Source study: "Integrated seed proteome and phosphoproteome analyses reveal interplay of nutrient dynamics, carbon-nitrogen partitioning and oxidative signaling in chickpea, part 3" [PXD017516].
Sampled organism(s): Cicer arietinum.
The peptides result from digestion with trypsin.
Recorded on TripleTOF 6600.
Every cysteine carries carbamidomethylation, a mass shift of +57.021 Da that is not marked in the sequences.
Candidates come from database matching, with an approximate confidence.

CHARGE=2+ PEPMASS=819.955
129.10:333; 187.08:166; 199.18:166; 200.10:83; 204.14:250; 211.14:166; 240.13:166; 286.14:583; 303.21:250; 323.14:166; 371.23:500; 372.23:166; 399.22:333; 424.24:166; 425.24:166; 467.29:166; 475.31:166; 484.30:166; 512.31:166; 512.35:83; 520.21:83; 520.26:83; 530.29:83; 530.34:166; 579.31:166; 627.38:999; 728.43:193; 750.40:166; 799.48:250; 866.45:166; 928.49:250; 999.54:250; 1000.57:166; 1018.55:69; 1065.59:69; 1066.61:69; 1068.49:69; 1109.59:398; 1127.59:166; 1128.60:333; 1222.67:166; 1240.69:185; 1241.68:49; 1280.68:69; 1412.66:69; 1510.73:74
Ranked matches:
1) LGDLIQAEATPLNVGK - near certain, 99%
Modified residues: none | Molecular formula: C72H123N19O24 | Monoisotopic mass: 1637.8988 Da | Bonds covered: 10 of 15 | Neutral mass: 1637.895 Da
Assigned peaks: y2+ 204.14; int. PL 211.14; b3+ 286.14; a4+ 371.23; b4+ 399.22; b5+ 512.31; y5+ 530.34; y6+ 627.38; y7+ 728.43; y8+ 799.48; y10+ 999.54; b11+ 1109.59; y11+ 1127.59; b12+ 1222.67; y12+ 1240.69